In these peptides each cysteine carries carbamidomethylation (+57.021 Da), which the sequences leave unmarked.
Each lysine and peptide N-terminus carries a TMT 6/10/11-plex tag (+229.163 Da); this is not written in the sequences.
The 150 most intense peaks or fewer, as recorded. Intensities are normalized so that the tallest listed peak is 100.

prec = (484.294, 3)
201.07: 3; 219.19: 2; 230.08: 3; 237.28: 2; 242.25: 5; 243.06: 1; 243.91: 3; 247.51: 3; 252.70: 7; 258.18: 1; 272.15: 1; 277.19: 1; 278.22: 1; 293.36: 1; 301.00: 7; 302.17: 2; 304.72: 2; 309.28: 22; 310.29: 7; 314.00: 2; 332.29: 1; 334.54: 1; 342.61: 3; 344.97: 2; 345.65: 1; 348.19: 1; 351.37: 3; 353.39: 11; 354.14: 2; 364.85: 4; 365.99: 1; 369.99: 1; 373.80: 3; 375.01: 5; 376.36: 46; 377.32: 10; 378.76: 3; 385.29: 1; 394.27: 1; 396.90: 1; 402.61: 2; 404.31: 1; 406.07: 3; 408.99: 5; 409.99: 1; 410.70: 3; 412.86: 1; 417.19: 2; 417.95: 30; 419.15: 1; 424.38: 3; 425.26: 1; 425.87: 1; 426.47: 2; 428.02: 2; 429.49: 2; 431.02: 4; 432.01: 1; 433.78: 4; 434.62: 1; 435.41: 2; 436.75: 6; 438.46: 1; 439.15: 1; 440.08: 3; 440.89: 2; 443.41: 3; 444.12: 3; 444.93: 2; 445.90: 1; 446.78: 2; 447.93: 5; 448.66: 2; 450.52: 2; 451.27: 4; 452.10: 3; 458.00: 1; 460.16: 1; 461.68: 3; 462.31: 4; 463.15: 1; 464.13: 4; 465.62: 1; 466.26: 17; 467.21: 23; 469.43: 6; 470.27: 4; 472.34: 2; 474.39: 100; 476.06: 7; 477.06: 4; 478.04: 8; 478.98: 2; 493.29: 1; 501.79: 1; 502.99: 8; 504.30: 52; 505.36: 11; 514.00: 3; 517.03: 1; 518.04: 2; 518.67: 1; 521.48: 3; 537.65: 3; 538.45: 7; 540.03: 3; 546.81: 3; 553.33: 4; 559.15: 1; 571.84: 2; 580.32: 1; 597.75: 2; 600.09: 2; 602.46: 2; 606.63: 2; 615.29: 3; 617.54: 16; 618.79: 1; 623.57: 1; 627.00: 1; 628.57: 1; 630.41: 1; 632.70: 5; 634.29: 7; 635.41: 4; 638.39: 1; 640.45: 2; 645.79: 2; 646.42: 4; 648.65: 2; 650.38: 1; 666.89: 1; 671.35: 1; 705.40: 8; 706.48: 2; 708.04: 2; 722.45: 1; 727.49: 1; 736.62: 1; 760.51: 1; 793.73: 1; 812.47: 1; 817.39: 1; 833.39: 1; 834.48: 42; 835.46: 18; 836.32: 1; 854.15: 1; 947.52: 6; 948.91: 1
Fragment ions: {"376.36": "y1 +K", "504.30": "y2 +Q", "617.54": "y3 +L", "373.80": "y4^2 +E", "466.26": "y6^2 +LA", "634.29": "b4", "705.40": "b5 +A", "353.39": "b5^2", "834.48": "b6 +E", "417.95": "b6^2", "947.52": "b7 +L", "474.39": "b7^2", "377.32": "y1 M+1", "505.36": "y2 M+1", "635.41": "b4 M+1", "706.48": "b5 M+1", "835.46": "b6 M+1"}
Ranked matches:
* GFSLAELQK, probability 99%
Modified residues: only the fixed ones; Intensity explained: 52%; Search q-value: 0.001; Organism: Paratrimastix pyriformis; Measured neutral mass: 1449.860 Da; Stretches of unproven order: G1-S3

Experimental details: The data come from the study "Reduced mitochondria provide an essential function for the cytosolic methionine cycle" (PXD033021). This sample is of Paratrimastix pyriformis origin. Conditions of this sample: material: cells; tmt channels: differential centrifugation subcellular fractions (LOPIT). The proteins were cleaved with trypsin. Run on Orbitrap Fusion, fragmented with CID. Low-resolution MS/MS; allow 0.5 m/z on fragment masses.